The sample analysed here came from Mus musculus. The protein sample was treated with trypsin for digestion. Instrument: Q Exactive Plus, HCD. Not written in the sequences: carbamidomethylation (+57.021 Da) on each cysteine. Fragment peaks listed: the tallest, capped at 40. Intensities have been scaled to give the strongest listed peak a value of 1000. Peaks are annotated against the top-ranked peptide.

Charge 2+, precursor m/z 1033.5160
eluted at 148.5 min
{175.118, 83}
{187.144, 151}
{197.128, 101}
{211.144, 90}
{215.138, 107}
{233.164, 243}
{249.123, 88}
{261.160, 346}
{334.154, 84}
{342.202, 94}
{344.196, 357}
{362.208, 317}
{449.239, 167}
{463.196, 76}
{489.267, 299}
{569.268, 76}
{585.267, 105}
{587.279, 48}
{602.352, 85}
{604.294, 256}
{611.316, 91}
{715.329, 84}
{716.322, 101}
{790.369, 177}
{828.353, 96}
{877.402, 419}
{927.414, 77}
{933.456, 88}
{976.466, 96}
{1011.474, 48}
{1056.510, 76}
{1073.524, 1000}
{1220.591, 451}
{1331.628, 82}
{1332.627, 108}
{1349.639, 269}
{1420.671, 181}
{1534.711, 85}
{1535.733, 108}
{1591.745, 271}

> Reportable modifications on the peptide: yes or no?
No modification to report.

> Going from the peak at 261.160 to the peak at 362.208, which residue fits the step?
The difference is 101.048, which corresponds to threonine (T), residue mass 101.048.

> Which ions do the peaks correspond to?
489.27,y4
604.29,y5 +D
790.37,y6 +W
877.40,y7 +S
976.47,y8 +V
1073.52,y9 +P
1220.59,y10 +F
1349.64,y11 +E
1420.67,y12 +A
1534.71,y13 +N
1591.75,y14 +G
261.16,b2 +IF
362.21,b3 +T
1056.51,y9-17
1331.63,y11-18
1332.63,y11-17
344.20,b3-18
233.16,a2
187.14,internal TL-28
197.13,internal PV
215.14,internal TL
249.12,internal FT
585.27,internal PVSWD

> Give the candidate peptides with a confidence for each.
IFTLGNAEFPVSWDNEVK [99%]